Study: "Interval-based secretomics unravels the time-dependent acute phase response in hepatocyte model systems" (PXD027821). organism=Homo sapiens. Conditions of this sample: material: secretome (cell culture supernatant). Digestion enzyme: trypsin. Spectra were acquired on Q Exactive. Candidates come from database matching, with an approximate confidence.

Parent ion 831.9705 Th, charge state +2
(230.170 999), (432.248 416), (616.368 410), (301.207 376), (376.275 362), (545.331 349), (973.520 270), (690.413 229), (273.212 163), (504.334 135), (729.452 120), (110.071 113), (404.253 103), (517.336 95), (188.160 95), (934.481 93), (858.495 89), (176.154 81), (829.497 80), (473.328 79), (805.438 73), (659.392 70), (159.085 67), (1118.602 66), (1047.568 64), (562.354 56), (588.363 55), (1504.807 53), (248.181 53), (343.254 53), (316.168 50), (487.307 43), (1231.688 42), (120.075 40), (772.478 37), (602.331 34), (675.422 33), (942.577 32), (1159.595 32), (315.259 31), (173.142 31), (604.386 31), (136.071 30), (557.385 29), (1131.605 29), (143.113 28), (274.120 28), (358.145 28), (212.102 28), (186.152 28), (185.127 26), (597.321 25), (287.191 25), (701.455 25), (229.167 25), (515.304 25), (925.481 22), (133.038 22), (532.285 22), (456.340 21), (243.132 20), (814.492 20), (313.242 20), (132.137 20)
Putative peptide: (tmt)-AMLAIEDWQK(tmt)
Estimated probability: 0.99
Modifications: a TMT 6/10/11-plex tag on the N-terminus and a TMT 6/10/11-plex tag on K10
Elemental formula: C70[13C]8H125N15[15N]2O20S
Theoretical neutral mass: 1661.9217 Da
Mass error: +2.9 ppm
Share of listed intensity explained: 75%
Cleavages seen: 9 of 9
Order not shown by the fragments: none
Peak annotations:
230.170,tag ion
432.248,b2
616.368,b4
301.207,b1
376.275,y1
545.331,b3
973.520,b7
690.413,y3
273.212,a1
504.334,y2
729.452,b5
404.253,a2
517.336,a3
934.481,y5
858.495,b6
805.438,y4
1118.602,y7
1047.568,y6
316.168,internal-MLA
487.307,y2-NH3
1231.688,y8
1159.595,b8
1131.605,a8
185.127,internal-LA
701.455,a5
243.132,internal-IE